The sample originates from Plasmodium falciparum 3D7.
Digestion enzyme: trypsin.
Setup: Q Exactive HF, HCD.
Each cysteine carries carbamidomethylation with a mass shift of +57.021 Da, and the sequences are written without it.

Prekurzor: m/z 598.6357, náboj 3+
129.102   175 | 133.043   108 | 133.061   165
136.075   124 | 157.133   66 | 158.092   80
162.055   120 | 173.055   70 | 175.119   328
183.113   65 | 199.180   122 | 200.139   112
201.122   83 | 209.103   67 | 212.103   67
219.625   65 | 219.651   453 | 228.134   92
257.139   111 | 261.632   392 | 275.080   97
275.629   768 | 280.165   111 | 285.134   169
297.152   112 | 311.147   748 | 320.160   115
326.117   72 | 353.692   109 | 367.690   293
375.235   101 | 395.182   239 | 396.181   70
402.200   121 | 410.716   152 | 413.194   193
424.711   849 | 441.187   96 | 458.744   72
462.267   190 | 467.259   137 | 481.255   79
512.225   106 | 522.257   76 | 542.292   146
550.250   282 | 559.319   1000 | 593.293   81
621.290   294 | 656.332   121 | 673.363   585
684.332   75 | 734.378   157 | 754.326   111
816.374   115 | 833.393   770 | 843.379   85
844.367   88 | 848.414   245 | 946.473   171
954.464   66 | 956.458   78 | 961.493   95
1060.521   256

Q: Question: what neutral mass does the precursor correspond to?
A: Applying (m/z − 1.00728) × 3 yields 1792.885 Da.

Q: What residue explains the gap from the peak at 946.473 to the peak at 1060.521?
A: The match is asparagine (N): gap 114.048, residue mass 114.043.

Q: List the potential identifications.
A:
* HFQHALNICNPSSLR - near certain

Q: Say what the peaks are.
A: 175.119 y1; 375.235 y3; 462.267 y4; 559.319 y5; 280.165 y5++; 673.363 y6; 833.393 y7; 946.473 y8; 1060.521 y9; 285.134 b2; 413.194 b3; 550.250 b4; 275.629 b4++; 621.290 b5; 311.147 b5++; 734.378 b6; 367.690 b6++; 848.414 b7; 424.711 b7++; 961.493 b8; 481.255 b8++; 158.092 y1-NH3; 542.292 y5-NH3; 656.332 y6-NH3; 816.374 y7-NH3; 395.182 b3-H2O; 257.139 a2; 522.257 a4; 593.293 a5; 183.113 int(SL-H2O); 200.139 int(LN-CO); 201.122 int(SL); 209.103 int(HA); 212.103 int(NP); 228.134 int(LN); 275.080 int(CN); 133.043 imm C(cam)

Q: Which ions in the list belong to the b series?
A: b2, b3, b4, b5, b6, b7 and b8.

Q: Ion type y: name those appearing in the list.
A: y1, y3, y4, y5, y6, y7, y8 and y9.

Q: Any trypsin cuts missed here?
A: No missed sites.